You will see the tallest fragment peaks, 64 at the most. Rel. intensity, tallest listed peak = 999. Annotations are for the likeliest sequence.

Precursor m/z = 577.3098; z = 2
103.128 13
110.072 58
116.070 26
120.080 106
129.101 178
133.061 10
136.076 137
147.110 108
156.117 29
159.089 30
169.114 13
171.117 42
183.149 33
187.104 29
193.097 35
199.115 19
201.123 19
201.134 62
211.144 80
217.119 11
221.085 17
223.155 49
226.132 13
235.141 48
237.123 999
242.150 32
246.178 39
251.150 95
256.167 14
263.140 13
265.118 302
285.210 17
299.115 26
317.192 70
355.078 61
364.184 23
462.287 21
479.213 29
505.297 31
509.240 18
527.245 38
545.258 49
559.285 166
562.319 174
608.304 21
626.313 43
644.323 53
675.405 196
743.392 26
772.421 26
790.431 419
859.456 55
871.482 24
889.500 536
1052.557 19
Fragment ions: {"147.110": "y1+", "246.178": "y2+", "505.297": "y5+", "562.319": "y6+", "675.405": "y7+", "790.431": "y8+", "889.500": "y9+", "1052.557": "y10+", "265.118": "b2+", "364.184": "b3+", "479.213": "b4+", "129.101": "y1-H2O+", "772.421": "y8-H2O+", "871.482": "y9-H2O+", "237.123": "a2+", "263.140": "YV internal", "136.076": "Imm-Y"}
Putative IDs: {"TYVDLGSTAVK": "almost certain"}
Modified residues: none
Elemental formula: C51H84N12O18
Measured neutral mass: 1152.605 Da

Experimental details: The proteins were cleaved with trypsin.